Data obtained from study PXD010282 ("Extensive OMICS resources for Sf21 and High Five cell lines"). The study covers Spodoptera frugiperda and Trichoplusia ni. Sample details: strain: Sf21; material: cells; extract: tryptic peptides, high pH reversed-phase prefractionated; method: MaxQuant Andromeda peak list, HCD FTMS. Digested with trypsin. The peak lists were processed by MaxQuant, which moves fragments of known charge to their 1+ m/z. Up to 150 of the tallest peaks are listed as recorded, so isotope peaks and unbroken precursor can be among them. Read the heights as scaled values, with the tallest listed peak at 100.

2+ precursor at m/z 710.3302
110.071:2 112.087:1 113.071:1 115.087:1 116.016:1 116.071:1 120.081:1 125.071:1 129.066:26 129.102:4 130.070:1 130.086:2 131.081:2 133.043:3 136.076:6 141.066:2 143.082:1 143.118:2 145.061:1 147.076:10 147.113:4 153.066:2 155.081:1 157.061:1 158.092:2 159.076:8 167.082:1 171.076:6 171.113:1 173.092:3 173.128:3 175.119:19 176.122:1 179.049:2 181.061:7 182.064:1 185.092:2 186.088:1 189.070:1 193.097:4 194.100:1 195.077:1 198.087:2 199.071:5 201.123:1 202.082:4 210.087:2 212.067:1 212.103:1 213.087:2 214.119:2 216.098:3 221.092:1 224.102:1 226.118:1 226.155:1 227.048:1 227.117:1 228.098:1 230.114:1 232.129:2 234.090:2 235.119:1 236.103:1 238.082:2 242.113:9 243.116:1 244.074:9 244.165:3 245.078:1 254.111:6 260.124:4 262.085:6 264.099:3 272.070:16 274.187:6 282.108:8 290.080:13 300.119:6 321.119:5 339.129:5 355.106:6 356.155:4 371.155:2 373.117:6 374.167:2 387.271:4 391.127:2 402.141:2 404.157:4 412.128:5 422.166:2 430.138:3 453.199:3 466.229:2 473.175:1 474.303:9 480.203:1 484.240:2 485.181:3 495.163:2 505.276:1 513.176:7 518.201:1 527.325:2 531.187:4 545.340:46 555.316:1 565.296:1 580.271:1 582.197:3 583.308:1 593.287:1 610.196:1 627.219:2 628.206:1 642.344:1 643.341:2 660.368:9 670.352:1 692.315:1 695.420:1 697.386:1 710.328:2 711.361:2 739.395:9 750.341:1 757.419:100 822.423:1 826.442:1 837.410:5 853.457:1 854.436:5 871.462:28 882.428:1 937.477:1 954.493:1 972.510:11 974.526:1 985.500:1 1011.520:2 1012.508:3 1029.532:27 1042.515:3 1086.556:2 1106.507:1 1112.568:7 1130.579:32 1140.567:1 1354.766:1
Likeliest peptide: EC[Carbamidomethyl]TGTNPDASLVR
Chance of being right: 0.99
Modifications: carbamidomethylation on C2; Calculated monoisotopic mass: 1418.6460 Da; Matched intensity: 62%; Cleavages seen: 11 of 12; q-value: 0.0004
Interpreted peaks: 112.09 [Imm-R-NH3] | 131.08 [int. TG-CO] | 133.04 [Imm-C(cam)] | 141.07 [int. TG-H2O] | 158.09 [y1-NH3] | 159.08 [int. TG] | 173.13 [int. SL-CO] | 175.12 [y1] | 176.12 [y1 isotope] | 185.09 [int. PD-CO] | 198.09 [int. TN-H2O] | 201.12 [int. SL] | 212.10 [int. NP] | 213.09 [int. PD] | 216.10 [int. TN] | 242.11 [int. TGT-H2O] | 243.12 [int. TGT-H2O isotope] | 260.12 [int. TGT] | 262.09 [a2] | 272.07 [b2-H2O] | 274.19 [y2] | 290.08 [b2] | 371.16 [int. PDAS] | 373.12 [b3-H2O] | 374.17 [int. TGTN] | 387.27 [y3] | 391.13 [b3] | 430.14 [b4-H2O] | 474.30 [y4] | 484.24 [int. PDASL] | 527.33 [y5-H2O] | 531.19 [b5-H2O] | 545.34 [y5] | 583.31 [int. PDASLV] | 643.34 [y6-NH3] | 660.37 [y6] | 710.33 [parent^2+] | 757.42 [y7] | 853.46 [y8-H2O] | 854.44 [y8-NH3] | 871.46 [y8] | 954.49 [y9-H2O] | 972.51 [y9] | 1011.52 [y10-H2O] | 1012.51 [y10-NH3] | 1029.53 [y10] | 1112.57 [y11-H2O] | 1130.58 [y11]